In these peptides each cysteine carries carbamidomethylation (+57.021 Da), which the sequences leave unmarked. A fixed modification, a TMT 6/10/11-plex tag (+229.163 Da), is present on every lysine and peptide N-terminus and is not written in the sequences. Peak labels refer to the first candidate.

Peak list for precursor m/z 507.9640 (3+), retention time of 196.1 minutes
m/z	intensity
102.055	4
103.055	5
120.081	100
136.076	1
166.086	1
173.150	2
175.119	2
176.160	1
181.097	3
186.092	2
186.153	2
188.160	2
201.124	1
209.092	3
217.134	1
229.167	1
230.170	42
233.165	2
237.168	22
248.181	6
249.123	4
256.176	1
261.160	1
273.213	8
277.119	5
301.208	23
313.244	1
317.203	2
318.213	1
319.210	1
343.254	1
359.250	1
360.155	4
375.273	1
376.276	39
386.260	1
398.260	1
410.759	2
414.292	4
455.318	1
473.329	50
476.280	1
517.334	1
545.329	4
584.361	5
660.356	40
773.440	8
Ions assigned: 376.276 is y1, 473.329 is y2, 237.168 is y2++, 301.208 is b1, 398.260 is b2, 545.329 is b3, 660.356 is b4, 773.440 is b5, 359.250 is y1-NH3, 455.318 is y2-H2O, 584.361 is y3-H2O, 273.213 is a1, 517.334 is a3, 233.165 is int LF-CO, 249.123 is int FE-CO, 261.160 is int LF, 277.119 is int FE, 360.155 is int PFD, 102.055 is imm(E), 120.081 is imm(F), 230.170 is cleaved tag
Interpretation: APFDLFEPK
How sure: 0.99
Other possibilities: none
Elemental formula: C68[13C]8H114N12[15N]2O18 | Matched intensity: 87% | Backbone bonds with an ion: 7 of 8

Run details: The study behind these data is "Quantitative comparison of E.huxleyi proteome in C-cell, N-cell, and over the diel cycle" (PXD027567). The sample analysed here came from Emiliania huxleyi. Proteolytic enzyme: trypsin. MS instrument: Q Exactive HF | fragmentation: HCD.